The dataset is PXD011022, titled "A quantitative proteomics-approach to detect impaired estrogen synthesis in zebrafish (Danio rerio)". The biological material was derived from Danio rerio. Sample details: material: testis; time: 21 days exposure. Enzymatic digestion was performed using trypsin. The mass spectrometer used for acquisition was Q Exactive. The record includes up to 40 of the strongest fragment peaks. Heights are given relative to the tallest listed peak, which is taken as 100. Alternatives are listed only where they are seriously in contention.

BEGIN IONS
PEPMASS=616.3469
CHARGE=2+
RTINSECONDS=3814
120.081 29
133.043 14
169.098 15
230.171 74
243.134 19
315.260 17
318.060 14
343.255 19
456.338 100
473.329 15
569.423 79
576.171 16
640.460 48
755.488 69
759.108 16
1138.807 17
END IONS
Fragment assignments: 133.043 = Imm-C(cam) | 230.171 = whole tag | 243.134 = y2-NH3 | 315.260 = a1 | 343.255 = b1 | 456.338 = b2 | 569.423 = b3 | 640.460 = b4 | 755.488 = b5
Ranking:
  (+229.16)-IIIADC(+57.02)GQL (prob. 0.99)
Modifications: a TMT 6/10/11-plex tag on the N-terminus and carbamidomethylation on C6
Elemental formula: C51[13C]4H95N12[15N]O16S
Bond coverage: 5 of 8
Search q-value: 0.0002
From protein: Peptidyl-prolyl cis-trans isomerase (ppiaa, A0A8M1PHT1)
Observed mass: 1230.679 Da
Residues whose order the peaks leave open: C6-L9